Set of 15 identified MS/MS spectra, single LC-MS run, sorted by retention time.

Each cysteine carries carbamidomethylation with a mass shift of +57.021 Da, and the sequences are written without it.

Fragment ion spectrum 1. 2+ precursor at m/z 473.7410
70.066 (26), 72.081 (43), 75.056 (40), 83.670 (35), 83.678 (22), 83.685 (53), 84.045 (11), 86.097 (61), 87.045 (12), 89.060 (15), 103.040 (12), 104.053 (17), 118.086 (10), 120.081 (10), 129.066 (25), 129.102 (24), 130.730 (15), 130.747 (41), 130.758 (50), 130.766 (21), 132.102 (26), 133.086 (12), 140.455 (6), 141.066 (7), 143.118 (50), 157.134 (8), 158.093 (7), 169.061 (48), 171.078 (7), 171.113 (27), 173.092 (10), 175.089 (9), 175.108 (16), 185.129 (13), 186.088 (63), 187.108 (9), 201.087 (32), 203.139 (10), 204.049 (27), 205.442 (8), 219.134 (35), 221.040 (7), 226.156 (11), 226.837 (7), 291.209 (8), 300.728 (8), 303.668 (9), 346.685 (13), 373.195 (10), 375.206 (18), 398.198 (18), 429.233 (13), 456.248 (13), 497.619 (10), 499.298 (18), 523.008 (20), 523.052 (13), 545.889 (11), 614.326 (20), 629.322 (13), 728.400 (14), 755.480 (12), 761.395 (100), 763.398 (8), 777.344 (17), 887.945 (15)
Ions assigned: y1 118.086 | y2 175.108 | y5 499.298 | y6 614.326 | y7 761.395 | b2 186.088 | b2-NH3 169.061 | a2 158.093 | Imm-P 70.066 | Imm-V 72.081 | Imm-Q-NH3 84.045 | Imm-F 120.081
Peptide: GQFDRPAGV
Chance of being right: 0.98
Alternatives: none close
PTMs: none
Species: Homo sapiens

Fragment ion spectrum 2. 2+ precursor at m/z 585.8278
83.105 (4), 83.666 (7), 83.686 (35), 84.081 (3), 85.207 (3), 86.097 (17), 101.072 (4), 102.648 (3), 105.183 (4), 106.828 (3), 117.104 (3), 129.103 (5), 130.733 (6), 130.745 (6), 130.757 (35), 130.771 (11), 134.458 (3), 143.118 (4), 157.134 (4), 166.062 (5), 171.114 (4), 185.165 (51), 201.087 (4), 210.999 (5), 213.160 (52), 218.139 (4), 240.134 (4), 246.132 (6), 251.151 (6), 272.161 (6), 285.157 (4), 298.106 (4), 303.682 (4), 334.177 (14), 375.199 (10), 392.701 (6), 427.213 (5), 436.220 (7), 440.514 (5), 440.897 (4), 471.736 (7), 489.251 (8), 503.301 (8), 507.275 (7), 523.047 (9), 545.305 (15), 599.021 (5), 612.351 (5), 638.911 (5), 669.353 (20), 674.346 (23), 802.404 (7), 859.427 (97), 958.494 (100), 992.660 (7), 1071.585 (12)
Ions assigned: y3 375.199 | y5 545.305 | y6 674.346 | y7 802.404 | y8 859.427 | y9 958.494 | y10 1071.585 | b2 213.160 | y2-H2O 201.087 | y7-H2O++ 392.701 | a2 185.165 | internal AV-CO 143.118 | internal AV 171.114 | internal VGQ 285.157 | Imm-L/I 86.097 | Imm-Q 101.072
Peptide: VLVGQEAVREA
Chance of being right: 0.99
Alternatives: none close
PTMs: none
Species: Homo sapiens

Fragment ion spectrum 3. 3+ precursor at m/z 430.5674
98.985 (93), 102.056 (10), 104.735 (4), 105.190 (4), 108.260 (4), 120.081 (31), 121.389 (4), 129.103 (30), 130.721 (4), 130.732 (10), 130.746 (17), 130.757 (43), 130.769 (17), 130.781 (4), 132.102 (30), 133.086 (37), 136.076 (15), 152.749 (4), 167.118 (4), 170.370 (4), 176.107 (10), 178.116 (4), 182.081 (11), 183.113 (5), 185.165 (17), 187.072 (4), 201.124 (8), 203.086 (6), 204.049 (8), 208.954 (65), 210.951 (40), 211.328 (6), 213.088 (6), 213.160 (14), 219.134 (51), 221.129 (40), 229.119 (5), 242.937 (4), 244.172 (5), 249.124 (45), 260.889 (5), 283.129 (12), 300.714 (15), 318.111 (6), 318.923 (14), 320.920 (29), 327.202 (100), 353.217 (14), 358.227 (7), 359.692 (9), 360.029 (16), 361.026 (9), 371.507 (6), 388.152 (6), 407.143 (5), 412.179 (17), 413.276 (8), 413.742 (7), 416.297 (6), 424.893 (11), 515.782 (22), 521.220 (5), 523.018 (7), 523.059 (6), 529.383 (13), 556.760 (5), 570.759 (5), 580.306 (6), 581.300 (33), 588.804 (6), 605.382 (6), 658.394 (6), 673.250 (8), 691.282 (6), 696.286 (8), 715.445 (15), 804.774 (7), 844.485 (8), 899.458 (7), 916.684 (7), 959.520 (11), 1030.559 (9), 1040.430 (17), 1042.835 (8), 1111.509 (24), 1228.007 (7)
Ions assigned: y1 132.102 | y3 416.297 | y4 529.383 | y5++ 300.714 | y6 715.445 | y6++ 358.227 | y7 844.485 | y8 959.520 | y9 1030.559 | y9++ 515.782 | y10++ 581.300 | y7-H2O++ 413.742 | b6-NH3 673.250 | parent-NH3+++ 424.893 | Imm-E 102.056
Peptide: KMADEDALRKI
Chance of being right: 0.90
Alternatives: none close
PTMs: none
Species: Homo sapiens

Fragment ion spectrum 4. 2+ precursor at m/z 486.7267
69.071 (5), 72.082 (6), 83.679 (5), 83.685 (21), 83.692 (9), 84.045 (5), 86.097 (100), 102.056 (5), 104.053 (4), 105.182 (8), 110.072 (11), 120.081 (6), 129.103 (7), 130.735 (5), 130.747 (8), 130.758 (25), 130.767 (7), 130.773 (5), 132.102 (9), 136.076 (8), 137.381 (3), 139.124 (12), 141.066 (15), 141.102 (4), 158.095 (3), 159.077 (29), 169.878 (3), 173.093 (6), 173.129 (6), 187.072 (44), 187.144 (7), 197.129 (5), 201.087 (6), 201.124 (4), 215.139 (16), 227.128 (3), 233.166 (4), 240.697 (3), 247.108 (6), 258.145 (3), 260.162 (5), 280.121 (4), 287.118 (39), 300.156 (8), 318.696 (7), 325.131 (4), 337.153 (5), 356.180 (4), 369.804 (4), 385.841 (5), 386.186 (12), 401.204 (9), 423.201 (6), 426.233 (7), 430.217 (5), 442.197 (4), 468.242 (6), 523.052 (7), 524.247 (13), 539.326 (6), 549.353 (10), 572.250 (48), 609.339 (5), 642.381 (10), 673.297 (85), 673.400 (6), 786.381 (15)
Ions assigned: y2 287.118 | y3 386.186 | y5 572.250 | y6 673.297 | y6++ 337.153 | y7 786.381 | b2 187.072 | b3 300.156 | b4 401.204 | a2 159.077 | internal IT-CO 187.144 | internal IT-H2O 197.129 | internal IT 215.139 | internal GEVH 423.201 | Imm-V 72.082 | Imm-E-H2O 84.045 | Imm-L/I 86.097 | Imm-E 102.056 | Imm-M 104.053 | Imm-H 110.072
Peptide: GEITGEVHM
Chance of being right: 0.99
Alternatives: none close
PTMs: none
Species: Homo sapiens

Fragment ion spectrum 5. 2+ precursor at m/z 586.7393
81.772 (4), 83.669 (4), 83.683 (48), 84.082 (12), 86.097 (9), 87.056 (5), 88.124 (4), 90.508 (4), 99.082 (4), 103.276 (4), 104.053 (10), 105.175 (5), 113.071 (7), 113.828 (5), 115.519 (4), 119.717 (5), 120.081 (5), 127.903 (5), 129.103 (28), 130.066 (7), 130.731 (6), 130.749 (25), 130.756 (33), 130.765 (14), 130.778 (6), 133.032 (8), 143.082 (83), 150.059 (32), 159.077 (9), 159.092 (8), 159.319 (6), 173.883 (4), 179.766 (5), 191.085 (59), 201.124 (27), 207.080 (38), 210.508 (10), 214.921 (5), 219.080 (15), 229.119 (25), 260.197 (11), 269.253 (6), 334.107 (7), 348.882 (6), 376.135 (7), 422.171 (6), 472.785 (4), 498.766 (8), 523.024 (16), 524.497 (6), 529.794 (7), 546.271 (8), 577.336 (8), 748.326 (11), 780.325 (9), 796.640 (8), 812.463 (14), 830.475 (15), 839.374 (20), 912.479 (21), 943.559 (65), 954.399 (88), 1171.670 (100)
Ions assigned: y1 150.059 | y2 207.080 | y8 839.374 | y9 954.399 | b2 219.080 | b3 334.107 | b8 780.325 | a2 191.085 | Imm-K-NH3 84.082 | Imm-M 104.053 | Imm-W 159.092
Peptide: SMDSKSSGWGM
Chance of being right: 0.99
Alternatives: none close
PTMs: none
Species: Homo sapiens

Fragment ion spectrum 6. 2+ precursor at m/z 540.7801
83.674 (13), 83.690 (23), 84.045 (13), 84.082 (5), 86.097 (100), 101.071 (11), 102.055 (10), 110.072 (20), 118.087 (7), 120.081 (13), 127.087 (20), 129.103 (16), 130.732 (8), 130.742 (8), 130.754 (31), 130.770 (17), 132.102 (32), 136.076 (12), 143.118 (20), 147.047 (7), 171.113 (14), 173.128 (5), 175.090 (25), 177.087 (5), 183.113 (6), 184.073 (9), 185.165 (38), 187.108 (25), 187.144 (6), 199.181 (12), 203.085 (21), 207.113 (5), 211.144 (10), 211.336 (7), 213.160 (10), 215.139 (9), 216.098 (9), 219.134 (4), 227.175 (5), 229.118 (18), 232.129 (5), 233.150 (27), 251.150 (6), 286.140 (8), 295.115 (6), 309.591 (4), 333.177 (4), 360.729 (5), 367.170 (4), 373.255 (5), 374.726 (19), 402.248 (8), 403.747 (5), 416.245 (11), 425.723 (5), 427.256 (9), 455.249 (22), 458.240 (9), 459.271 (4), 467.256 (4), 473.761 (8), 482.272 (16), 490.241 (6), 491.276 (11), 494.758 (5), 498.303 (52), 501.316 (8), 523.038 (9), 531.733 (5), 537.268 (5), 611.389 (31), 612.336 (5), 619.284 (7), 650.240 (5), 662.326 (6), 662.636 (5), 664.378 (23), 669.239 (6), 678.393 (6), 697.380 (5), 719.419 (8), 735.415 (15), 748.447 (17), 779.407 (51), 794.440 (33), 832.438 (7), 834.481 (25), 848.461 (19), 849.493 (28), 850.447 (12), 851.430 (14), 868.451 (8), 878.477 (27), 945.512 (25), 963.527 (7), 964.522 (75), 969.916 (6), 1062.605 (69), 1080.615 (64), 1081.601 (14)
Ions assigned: y1 118.087 | y3 373.255 | y4 501.316 | y5 664.378 | y6 779.407 | y7 878.477 | b2 203.085 | a2 175.090 | Imm-Q-NH3 84.045 | Imm-Q 101.071 | Imm-Y 136.076
Peptide: AMVDYQRVV
Chance of being right: 0.90
Alternatives: none close
PTMs: none
Species: Homo sapiens

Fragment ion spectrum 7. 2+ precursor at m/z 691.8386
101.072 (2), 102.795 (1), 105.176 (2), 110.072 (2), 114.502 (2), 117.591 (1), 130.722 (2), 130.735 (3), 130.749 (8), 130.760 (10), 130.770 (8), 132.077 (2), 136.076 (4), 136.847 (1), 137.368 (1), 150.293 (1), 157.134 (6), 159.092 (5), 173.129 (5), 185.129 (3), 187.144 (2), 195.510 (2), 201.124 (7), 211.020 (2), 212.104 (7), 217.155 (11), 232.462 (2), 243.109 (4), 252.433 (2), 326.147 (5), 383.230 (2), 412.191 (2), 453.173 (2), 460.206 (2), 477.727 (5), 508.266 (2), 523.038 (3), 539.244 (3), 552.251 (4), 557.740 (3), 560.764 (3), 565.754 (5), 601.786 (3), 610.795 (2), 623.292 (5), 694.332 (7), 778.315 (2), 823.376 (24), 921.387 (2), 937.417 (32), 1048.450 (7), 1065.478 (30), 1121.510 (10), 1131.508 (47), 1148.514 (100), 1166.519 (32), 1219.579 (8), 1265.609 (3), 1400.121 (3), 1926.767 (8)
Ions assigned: y2 217.155 | b2 185.129 | b4 508.266 | b5 623.292 | b6 694.332 | b7 823.376 | b7++ 412.191 | b8 937.417 | b9 1065.478 | b10 1166.519 | b8-H2O++ 460.206 | b9-NH3 1048.450 | b10-H2O 1148.514 | a2 157.134 | internal TV-CO 173.129 | internal TV 201.124 | internal NQ 243.109 | internal HDAE 453.173 | Imm-Q 101.072 | Imm-H 110.072 | Imm-W 159.092
Peptide: ALWHDAENQTVV
Chance of being right: 0.99
Alternatives: none close
PTMs: none
Species: Homo sapiens

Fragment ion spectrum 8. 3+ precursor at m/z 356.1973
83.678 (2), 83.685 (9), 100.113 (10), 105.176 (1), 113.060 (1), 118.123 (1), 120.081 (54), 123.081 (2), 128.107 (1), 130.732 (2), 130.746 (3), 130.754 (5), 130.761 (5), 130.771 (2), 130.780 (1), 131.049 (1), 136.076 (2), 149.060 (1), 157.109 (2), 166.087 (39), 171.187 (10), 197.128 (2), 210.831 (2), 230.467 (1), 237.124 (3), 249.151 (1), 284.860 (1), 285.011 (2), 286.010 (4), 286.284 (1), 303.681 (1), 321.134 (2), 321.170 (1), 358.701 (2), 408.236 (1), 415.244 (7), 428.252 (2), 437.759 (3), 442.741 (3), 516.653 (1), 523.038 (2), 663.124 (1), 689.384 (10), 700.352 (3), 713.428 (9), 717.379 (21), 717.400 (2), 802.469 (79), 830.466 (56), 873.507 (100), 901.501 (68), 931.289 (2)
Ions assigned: y1 166.087 | y2 237.124 | b4++ 249.151 | b6 717.379 | b7 830.466 | b8 901.501 | b6-NH3 700.352 | b8-NH3++ 442.741 | a6 689.384 | a7 802.469 | a8 873.507 | Imm-F 120.081 | Imm-Y 136.076
Peptide: RPSRGYLAF
Chance of being right: 0.95
Alternatives: none close
PTMs: none
Species: Homo sapiens

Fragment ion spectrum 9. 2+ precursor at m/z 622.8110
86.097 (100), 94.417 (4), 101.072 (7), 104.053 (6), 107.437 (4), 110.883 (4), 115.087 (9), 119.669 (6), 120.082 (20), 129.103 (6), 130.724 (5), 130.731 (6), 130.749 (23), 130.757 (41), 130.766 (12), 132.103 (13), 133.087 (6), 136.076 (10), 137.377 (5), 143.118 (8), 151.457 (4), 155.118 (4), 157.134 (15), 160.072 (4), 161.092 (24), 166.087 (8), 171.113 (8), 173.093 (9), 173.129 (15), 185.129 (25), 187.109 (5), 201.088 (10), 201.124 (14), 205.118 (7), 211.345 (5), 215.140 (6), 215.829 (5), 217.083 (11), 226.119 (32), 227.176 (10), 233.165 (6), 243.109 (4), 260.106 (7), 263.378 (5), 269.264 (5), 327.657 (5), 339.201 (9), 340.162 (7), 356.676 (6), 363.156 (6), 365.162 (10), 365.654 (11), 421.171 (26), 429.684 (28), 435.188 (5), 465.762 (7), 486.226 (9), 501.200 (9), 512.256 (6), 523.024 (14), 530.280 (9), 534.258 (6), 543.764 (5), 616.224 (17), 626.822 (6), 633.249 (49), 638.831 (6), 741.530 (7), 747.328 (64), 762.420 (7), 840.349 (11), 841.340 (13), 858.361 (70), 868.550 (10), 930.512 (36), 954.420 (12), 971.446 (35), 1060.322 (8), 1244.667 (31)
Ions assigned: y2 161.092 | b2 260.106 | b5 633.249 | b7 858.361 | b8 971.446 | b4-H2O 501.200 | b5-NH3 616.224 | b7-H2O 840.349 | b7-NH3 841.340 | b8-NH3 954.420 | a1 101.072 | a3 363.156 | internal PQI 339.201 | internal QNP 340.162 | Imm-L/I 86.097 | Imm-M 104.053
Peptide: QMMQNPQILAA
Chance of being right: 0.99
Alternatives: none close
PTMs: none
Species: Homo sapiens

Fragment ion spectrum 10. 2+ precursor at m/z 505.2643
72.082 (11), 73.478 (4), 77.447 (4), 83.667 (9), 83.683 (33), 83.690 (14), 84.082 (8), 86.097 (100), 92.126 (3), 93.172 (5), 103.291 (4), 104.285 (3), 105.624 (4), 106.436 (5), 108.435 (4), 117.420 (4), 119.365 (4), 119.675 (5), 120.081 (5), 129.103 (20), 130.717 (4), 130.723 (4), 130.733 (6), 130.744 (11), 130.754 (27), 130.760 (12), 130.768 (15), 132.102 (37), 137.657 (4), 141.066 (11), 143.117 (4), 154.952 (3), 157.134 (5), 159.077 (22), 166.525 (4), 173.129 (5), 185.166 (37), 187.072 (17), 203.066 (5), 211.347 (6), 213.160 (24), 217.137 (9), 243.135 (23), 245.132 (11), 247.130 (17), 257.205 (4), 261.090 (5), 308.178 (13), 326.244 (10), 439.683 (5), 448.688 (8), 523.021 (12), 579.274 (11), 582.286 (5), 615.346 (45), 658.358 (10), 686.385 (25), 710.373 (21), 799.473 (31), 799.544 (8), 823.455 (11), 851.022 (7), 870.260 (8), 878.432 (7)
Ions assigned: y1 132.102 | y2 247.130 | y5 582.286 | y6 710.373 | y7 823.455 | b2 187.072 | b8 878.432 | b6-H2O 658.358 | a2 159.077 | Imm-K-NH3 84.082 | Imm-L/I 86.097 | Imm-F 120.081
Peptide: GEIKTFSDL
Chance of being right: 0.99
Alternatives: none close
PTMs: none
Species: Homo sapiens

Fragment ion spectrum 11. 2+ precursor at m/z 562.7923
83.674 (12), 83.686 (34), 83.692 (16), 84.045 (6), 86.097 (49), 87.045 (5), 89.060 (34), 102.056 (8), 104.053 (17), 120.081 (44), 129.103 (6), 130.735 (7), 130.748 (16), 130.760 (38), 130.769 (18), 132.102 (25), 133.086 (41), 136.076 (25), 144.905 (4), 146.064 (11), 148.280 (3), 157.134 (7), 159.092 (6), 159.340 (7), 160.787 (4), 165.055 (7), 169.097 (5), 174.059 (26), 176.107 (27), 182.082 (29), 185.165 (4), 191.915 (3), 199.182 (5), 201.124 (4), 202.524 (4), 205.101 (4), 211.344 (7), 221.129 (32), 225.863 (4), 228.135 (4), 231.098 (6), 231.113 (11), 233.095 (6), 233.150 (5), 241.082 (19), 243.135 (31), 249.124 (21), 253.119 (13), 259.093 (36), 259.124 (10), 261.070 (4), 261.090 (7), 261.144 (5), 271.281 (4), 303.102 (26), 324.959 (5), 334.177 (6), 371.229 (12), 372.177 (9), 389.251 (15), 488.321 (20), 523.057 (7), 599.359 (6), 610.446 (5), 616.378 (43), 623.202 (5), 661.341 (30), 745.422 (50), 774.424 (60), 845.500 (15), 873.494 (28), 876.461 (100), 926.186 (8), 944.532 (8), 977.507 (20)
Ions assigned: y1 132.102 | y2 233.150 | y3 389.251 | y4 488.321 | y5 616.378 | y6 745.422 | y7 876.461 | y8 977.507 | b2 249.124 | b2-H2O 231.113 | a2 221.129 | Imm-E-H2O 84.045 | Imm-L/I 86.097 | Imm-E 102.056 | Imm-M 104.053 | Imm-F 120.081
Peptide: FTMEQVRTL
Chance of being right: 0.99
Alternatives: none close
PTMs: none
Species: Homo sapiens

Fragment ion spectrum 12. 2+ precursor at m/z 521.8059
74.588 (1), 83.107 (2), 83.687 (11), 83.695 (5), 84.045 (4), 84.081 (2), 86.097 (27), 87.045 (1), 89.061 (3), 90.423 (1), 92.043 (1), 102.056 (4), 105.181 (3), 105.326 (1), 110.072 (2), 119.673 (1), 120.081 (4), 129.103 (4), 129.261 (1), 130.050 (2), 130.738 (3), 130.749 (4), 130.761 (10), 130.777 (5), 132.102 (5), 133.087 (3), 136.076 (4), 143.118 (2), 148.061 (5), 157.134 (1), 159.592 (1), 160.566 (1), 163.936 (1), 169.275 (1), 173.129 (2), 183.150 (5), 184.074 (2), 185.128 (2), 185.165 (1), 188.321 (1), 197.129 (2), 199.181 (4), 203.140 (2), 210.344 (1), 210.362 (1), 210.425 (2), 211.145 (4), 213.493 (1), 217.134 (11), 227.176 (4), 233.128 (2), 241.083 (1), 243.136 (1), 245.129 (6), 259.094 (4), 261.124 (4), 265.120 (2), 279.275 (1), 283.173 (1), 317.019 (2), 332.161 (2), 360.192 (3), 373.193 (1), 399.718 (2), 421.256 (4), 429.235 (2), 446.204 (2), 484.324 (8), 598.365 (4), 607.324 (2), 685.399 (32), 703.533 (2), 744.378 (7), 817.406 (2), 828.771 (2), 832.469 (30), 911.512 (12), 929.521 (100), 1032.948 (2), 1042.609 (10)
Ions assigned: y1 132.102 | y4 484.324 | y5 598.365 | y6 685.399 | y7 832.469 | y8 929.521 | b2 211.145 | b8 911.512 | a2 183.150 | parent 1042.609 | internal PF-CO 217.134 | internal PF 245.129 | internal PFS 332.161 | internal PFSN 446.204 | Imm-L/I 86.097 | Imm-F 120.081
Peptide: IPFSNPRVL
Chance of being right: 0.99
Alternatives: none close
PTMs: none
Species: Homo sapiens

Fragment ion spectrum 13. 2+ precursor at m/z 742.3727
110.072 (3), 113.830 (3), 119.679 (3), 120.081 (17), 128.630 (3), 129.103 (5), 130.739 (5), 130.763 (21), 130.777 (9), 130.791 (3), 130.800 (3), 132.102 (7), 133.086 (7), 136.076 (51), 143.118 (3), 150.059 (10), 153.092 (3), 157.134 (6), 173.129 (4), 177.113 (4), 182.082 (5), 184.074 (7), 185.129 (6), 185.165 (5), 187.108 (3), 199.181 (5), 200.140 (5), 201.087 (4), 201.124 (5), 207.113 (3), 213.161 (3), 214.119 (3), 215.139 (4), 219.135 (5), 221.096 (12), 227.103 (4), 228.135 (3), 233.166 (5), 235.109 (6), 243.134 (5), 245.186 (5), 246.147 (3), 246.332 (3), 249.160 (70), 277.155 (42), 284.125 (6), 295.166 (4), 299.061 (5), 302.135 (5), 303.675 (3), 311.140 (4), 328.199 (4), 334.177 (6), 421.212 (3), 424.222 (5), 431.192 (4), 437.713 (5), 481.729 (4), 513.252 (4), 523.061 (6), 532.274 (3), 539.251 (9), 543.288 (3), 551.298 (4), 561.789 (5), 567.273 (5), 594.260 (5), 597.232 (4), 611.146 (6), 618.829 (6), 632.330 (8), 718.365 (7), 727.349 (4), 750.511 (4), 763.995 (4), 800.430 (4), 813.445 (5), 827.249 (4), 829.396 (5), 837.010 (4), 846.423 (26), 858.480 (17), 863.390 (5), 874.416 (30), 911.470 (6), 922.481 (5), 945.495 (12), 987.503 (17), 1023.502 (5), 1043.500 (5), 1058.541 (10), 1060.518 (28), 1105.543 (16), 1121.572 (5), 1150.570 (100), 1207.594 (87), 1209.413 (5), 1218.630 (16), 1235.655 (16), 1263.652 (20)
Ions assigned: y1 150.059 | y2 221.096 | y3 334.177 | y6 718.365 | y7 846.423 | y8 945.495 | y9 1060.518 | y10 1207.594 | b2 277.155 | b3 424.222 | b4 539.251 | b7 922.481 | b9 1150.570 | b10 1263.652 | b10++ 632.330 | y4-NH3 431.192 | y7-NH3 829.396 | y9-NH3 1043.500 | b9-NH3++ 567.273 | a2 249.160 | a10 1235.655 | internal IA-CO 157.134 | internal IA 185.129 | internal VQ-CO 200.140 | internal VQ 228.135 | internal QRNN 513.252 | Imm-F 120.081 | Imm-Y 136.076
Peptide: YLFDVQRNNIAM
Chance of being right: 0.99
Alternatives: none close
PTMs: none
Species: Homo sapiens

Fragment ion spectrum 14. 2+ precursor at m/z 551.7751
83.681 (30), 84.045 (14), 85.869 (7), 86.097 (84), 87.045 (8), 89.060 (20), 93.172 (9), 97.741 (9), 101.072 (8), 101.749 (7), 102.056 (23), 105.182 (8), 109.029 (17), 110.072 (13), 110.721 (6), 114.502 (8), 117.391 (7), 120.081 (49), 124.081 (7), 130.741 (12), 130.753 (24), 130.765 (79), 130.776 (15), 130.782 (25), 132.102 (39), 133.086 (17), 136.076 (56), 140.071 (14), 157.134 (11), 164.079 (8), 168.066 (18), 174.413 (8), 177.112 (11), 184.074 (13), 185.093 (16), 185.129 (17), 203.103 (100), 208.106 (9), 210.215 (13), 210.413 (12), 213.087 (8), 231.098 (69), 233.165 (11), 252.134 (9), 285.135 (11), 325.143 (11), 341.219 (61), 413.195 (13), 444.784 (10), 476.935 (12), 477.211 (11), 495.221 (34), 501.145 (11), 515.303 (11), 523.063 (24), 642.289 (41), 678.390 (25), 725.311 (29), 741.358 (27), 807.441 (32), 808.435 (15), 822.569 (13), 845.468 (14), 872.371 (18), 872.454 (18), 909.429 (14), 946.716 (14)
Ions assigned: y1 132.102 | y4 515.303 | y7 872.454 | b2 231.098 | b6 725.311 | b2-H2O 213.087 | a2 203.103 | internal EDLH 495.221 | Imm-E-H2O 84.045 | Imm-L/I 86.097 | Imm-E 102.056 | Imm-H 110.072 | Imm-F 120.081
Peptide: TEEDLHFVL
Chance of being right: 0.98
Alternatives: none close
PTMs: none
Species: Homo sapiens

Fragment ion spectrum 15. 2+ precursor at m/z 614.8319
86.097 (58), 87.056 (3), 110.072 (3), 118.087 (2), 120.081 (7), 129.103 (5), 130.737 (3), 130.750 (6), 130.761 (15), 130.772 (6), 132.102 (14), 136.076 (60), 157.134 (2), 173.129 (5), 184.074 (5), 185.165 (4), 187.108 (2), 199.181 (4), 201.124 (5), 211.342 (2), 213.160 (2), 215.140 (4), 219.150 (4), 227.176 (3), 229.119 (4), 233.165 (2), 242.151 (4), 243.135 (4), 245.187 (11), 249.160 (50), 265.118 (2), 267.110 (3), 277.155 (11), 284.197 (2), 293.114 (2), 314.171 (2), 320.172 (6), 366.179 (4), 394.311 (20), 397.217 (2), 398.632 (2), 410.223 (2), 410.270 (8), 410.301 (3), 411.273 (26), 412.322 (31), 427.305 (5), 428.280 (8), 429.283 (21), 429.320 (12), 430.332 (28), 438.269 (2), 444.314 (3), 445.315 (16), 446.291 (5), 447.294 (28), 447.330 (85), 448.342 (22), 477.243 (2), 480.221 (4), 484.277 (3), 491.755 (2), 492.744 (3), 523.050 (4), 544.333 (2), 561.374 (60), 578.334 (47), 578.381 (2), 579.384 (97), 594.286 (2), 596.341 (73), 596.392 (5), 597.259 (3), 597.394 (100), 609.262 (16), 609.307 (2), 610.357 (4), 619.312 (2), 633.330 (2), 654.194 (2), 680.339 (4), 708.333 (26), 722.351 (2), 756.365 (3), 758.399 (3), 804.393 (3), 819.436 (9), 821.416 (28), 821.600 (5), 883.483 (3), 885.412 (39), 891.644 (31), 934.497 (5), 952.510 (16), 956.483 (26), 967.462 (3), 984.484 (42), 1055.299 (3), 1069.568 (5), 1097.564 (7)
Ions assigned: y1 132.102 | y2 245.187 | y5 610.357 | y8 952.510 | b2 277.155 | b5 619.312 | b6 756.365 | b7 885.412 | b8 984.484 | b8++ 492.744 | b9 1097.564 | y2-H2O 227.176 | y8-H2O 934.497 | b8-NH3 967.462 | a2 249.160 | a8 956.483 | a9 1069.568 | internal DLH 366.179 | internal NDLH 480.221 | Imm-L/I 86.097 | Imm-N 87.056 | Imm-H 110.072 | Imm-Y 136.076
Peptide: YLNDLHEVLL
Chance of being right: 0.99
Alternatives: none close
PTMs: none
Species: Homo sapiens

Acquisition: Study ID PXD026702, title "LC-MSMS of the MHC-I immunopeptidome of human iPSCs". Sampled organism(s): Homo sapiens. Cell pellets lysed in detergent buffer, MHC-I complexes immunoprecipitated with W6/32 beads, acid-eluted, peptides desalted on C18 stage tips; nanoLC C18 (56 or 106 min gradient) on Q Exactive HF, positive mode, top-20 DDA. Recorded for this sample: strain: hiPSC22; material: cells; treatment: interferon gamma; dose: 40 ng/mL; time: 72 hours; extract: MHC class I immunoprecipitation (W6/32). Digestion enzyme: none used. For these measurements the instrument was Q Exactive HF.